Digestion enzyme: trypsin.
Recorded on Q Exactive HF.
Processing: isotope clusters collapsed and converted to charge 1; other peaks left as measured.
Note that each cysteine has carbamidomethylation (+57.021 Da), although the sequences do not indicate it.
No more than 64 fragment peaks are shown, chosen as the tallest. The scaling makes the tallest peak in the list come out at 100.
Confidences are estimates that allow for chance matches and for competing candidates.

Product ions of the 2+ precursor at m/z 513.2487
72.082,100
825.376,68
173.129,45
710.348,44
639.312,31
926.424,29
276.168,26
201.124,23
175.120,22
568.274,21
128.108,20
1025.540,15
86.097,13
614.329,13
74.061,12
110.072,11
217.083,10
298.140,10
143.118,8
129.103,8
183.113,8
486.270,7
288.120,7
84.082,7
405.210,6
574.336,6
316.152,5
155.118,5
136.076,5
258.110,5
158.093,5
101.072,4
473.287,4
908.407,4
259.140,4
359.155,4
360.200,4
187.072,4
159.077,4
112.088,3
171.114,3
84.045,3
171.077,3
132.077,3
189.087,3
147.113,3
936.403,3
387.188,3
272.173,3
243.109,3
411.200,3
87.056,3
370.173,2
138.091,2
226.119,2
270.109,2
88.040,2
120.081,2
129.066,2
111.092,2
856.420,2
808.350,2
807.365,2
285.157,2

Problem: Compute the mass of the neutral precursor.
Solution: Take the m/z, subtract 1.00728, multiply what remains by 2, and you get 1024.483 Da.

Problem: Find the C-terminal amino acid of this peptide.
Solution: Arginine, R.

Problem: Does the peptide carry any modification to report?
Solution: None.

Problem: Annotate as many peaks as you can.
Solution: 72.082 = immonium V | 74.061 = immonium T | 84.045 = immonium E-H2O | 88.040 = immonium D | 112.088 = immonium R-NH3 | 136.076 = immonium Y | 158.093 = y1-NH3 | 159.077 = internal DA-CO | 173.129 = a2 | 175.120 = y1 | 183.113 = b2-H2O | 187.072 = internal DA | 189.087 = internal TD-CO | 201.124 = b2 | 217.083 = internal TD | 258.110 = internal DAA | 259.140 = y2-NH3 | 270.109 = internal TDA-H2O | 276.168 = y2 | 288.120 = internal TDA | 298.140 = b3-H2O | 316.152 = b3 | 359.155 = internal TDAA | 387.188 = b4 | 405.210 = y3 | 568.274 = y4 | 639.312 = y5 | 710.348 = y6 | 807.365 = y7-H2O | 808.350 = y7-NH3 | 825.376 = y7 | 908.407 = y8-H2O | 926.424 = y8

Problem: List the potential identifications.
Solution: VTDAAYETR 99%

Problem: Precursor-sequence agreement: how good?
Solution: Error +0.3 ppm vs. calculated m/z 513.2485.

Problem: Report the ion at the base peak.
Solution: m/z: 72.082 | Ion: immonium V | Description: the immonium ion of valine

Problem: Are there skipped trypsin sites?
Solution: No missed cleavages.

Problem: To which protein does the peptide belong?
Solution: Aminopeptidase N (pepN5, A0ABY3Z653), residues 287 to 295.